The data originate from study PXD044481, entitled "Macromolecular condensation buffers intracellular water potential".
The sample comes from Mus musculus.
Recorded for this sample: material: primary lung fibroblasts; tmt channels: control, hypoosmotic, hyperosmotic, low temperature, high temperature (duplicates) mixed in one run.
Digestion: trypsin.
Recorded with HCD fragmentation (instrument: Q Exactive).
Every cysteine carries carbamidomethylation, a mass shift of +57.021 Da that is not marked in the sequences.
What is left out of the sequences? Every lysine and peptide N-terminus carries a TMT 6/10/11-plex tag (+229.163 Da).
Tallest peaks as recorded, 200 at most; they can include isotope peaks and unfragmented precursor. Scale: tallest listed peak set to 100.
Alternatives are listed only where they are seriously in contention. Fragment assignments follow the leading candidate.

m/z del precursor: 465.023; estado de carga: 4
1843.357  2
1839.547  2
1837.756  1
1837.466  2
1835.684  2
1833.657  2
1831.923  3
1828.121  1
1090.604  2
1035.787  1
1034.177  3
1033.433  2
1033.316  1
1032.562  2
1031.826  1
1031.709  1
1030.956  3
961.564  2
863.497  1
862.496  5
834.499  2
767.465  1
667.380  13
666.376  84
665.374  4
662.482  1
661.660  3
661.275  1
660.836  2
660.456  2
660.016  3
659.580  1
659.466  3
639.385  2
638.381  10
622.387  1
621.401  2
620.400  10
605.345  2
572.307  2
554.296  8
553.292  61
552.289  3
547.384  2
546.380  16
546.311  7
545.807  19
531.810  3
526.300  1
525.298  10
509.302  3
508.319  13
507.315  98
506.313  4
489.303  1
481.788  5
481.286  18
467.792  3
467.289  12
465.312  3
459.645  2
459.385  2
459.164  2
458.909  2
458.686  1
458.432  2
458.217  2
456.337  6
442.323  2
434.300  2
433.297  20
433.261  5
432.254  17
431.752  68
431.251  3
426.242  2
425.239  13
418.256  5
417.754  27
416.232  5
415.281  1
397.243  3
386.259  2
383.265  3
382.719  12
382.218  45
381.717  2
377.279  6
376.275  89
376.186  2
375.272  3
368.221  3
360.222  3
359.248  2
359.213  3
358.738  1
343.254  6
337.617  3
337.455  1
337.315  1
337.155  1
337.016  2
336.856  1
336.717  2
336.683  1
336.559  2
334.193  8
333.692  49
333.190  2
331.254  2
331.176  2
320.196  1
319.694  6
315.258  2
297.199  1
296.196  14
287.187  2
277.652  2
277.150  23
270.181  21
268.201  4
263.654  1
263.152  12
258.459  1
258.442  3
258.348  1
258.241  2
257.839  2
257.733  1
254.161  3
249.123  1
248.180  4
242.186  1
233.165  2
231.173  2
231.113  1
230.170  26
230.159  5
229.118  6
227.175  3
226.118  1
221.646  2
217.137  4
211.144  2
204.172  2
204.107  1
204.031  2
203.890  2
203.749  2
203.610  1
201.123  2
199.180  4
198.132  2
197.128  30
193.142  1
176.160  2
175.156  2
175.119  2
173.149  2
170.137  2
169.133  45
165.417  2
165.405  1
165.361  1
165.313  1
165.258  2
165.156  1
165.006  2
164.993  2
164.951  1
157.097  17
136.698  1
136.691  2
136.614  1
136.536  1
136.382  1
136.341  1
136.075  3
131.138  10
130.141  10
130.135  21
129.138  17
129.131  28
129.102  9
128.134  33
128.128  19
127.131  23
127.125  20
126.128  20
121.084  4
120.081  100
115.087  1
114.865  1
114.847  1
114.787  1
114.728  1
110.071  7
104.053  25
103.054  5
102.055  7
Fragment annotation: 376.275 = y1, 507.315 = y2, 254.161 = y2²⁺, 620.400 = y3, 767.465 = y4, 359.213 = b1, 416.232 = b2, 553.292 = b3, 277.150 = b3²⁺, 666.376 = b4, 333.692 = b4²⁺, 382.218 = b5²⁺, 862.496 = b6, 431.752 = b6²⁺, 961.564 = b7, 481.286 = b7²⁺, 1090.604 = b8, 545.807 = b8²⁺, 359.248 = y1-NH3, 489.303 = y2-H2O, 525.298 = a3, 638.381 = a4, 834.499 = a6, 169.133 = int. PV-CO, 197.128 = int. PV, 201.123 = int. VE-CO, 211.144 = int. LP, 229.118 = int. VE, 296.196 = int. PVV, 376.186 = int. VEF, 425.239 = int. PVVE, 572.307 = int. PVVEF, 102.055 = imm E, 104.053 = imm M, 110.071 = imm H, 120.081 = imm F, 230.170 = whole tag, 126.128 = reporter, 127.125 = reporter, 127.131 = reporter, 128.128 = reporter, 128.134 = reporter, 129.131 = reporter, 129.138 = reporter, 130.135 = reporter, 130.141 = reporter, 131.138 = reporter, 121.084 = imm F iso1, 170.137 = int. PV-CO iso1, 198.132 = int. PV iso1, 231.173 = whole tag iso1, 277.652 = b3²⁺ iso1, 297.199 = int. PVV iso1, 334.193 = b4²⁺ iso1, 377.279 = y1 iso1, 382.719 = b5²⁺ iso1, 426.242 = int. PVVE iso1, 432.254 = b6²⁺ iso1, 481.788 = b7²⁺ iso1, 508.319 = y2 iso1, 526.300 = a3 iso1, 546.311 = b8²⁺ iso1, 554.296 = b3 iso1, 621.401 = y3 iso1, 639.385 = a4 iso1, 667.380 = b4 iso1, 863.497 = b6 iso1
Plausible peptides:
  EGHLPVVEFLMK - firm
Chemical formula: C81[13C]8H143N17[15N]2O21S | Calculated mass: 1856.0636 Da | Intensity explained: 75% | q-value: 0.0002 | From protein: Cyclin-dependent kinase 4 inhibitor C (Cdkn2c, Q60772) | Neutral mass: 1856.063 Da | Residues the ladder does not order: none